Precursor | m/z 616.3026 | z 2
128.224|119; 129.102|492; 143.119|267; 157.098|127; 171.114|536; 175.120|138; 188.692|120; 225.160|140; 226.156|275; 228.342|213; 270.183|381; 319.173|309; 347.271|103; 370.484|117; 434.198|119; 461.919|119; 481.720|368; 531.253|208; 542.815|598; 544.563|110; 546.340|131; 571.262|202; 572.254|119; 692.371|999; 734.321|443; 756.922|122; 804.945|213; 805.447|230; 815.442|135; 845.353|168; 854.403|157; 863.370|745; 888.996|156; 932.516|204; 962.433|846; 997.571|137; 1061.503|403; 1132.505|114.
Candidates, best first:
* VAVVEYHDGSR (probable)
Mods: none | Molecular formula: C53H82N16O18 | Bond coverage: 8 of 10 | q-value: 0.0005 | Protein: von Willebrand factor (Vwf, Q8CIZ8) | Residues: 1316-1326 | Observed mass: 1230.591 Da | Residues whose order the peaks leave open: V1-A2, G9-S10
Fragment assignments:
m/z 175.12: y1
m/z 319.17: y3
m/z 434.20: y4
m/z 571.26: y5
m/z 734.32: y6
m/z 863.37: y7
m/z 962.43: y8
m/z 481.72: y8^2
m/z 1061.50: y9
m/z 531.25: y9^2
m/z 171.11: b2
m/z 270.18: b3
m/z 845.35: y7-H2O
m/z 143.12: a2

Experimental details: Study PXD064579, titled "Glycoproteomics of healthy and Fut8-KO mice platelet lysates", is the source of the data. The sample was obtained from Mus musculus. Experimental condition: material: platelet lysate; extract: HILIC glycopeptide enrichment of tryptic peptides. Cleavage enzyme: trypsin. Acquired on Orbitrap Exploris 480 with HCD.